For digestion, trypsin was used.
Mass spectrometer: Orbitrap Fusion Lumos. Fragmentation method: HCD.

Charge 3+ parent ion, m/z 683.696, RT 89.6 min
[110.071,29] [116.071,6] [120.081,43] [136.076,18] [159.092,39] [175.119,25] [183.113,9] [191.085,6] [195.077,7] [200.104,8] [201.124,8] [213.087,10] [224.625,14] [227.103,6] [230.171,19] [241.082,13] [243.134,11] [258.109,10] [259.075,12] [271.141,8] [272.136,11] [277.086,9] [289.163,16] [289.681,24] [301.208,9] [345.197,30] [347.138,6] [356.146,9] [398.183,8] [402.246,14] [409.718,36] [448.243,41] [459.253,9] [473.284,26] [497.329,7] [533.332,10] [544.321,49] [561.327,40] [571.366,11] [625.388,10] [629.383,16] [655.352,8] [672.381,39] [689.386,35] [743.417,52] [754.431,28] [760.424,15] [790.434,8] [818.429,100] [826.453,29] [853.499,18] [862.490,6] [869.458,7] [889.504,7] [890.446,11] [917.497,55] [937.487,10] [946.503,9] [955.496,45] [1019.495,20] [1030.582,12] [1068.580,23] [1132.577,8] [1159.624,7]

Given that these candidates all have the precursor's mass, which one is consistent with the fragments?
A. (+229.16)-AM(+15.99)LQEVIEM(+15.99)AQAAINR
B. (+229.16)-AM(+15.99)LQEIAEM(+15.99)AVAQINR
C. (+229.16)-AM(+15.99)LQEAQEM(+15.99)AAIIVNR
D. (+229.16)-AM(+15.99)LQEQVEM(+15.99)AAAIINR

A, i.e. (+229.16)-AM(+15.99)LQEVIEM(+15.99)AQAAINR. The number of matched b and y ions is 18 for A, 8 for B, 7 for C and 9 for D.

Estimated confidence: 99%
Peak labels: [(818.429, "b5"), (917.497, "b6"), (743.417, "y7"), (544.321, "y5"), (955.496, "y9-CH4SO"), (448.243, "b2"), (561.327, "b3"), (672.381, "y6"), (689.386, "b4"), (826.453, "y8-CH4SO"), (754.431, "b5-CH4SO"), (473.284, "y4"), (175.119, "y1"), (1068.580, "y10-CH4SO"), (1019.495, "y9"), (230.171, "cleaved tag"), (853.499, "b6-CH4SO"), (289.163, "y2"), (402.246, "y3"), (1030.582, "b7"), (259.075, "int(EM(+15.99)-H2O)"), (890.446, "y8"), (243.134, "int(IE)"), (272.136, "y2-NH3"), (625.388, "b4-CH4SO"), (258.109, "int(QE)"), (533.332, "a3"), (277.086, "int(EM(+15.99))"), (301.208, "b1"), (1132.577, "y10"), (790.434, "a5"), (200.104, "int(AQ)"), (271.141, "int(AQA)"), (655.352, "y6-NH3"), (889.504, "a6"), (497.329, "b3-CH4SO"), (1159.624, "b8"), (347.138, "int(M(+15.99)AQ)")]